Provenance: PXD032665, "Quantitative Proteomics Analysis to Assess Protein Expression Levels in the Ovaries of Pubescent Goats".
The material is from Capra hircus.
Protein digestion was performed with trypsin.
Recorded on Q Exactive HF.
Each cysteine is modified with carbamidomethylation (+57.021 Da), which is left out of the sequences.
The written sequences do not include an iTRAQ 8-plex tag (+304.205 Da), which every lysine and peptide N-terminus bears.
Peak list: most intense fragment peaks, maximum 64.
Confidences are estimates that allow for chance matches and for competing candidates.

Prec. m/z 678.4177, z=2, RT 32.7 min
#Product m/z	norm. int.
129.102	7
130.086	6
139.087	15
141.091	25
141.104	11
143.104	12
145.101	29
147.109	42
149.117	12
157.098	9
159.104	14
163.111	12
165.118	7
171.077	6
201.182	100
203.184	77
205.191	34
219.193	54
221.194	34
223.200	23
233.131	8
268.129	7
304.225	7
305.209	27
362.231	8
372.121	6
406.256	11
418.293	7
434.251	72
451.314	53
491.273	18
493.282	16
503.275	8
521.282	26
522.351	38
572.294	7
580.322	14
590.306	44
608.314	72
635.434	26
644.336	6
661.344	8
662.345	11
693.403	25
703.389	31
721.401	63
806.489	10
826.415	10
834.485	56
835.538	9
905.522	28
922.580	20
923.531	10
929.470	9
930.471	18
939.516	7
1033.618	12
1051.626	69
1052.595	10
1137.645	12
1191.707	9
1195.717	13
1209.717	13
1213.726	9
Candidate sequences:
1. ESSILAK (confident)
Elemental formula: C46[13C]14H106N14[15N]2O18
Calculated monoisotopic mass: 1354.8281 Da
Precursor error: -5.4 ppm
Matched intensity: 42%
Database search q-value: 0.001
Observed mass: 1354.821 Da
Fragment ions:
m/z 451.314: y1+ +K
m/z 522.351: y2+ +A
m/z 635.434: y3+ +L
m/z 922.580: y6+ +SSI
m/z 434.251: b1+ +E
m/z 521.282: b2+ +S
m/z 608.314: b3+ +S
m/z 721.401: b4+ +I
m/z 834.485: b5+ +L
m/z 905.522: b6+ +A
m/z 503.275: b2-H2O+
m/z 590.306: b3-H2O+
m/z 703.389: b4-H2O+
m/z 406.256: a1+
m/z 580.322: a3+
m/z 693.403: a4+
m/z 806.489: a5+
m/z 305.209: tag ion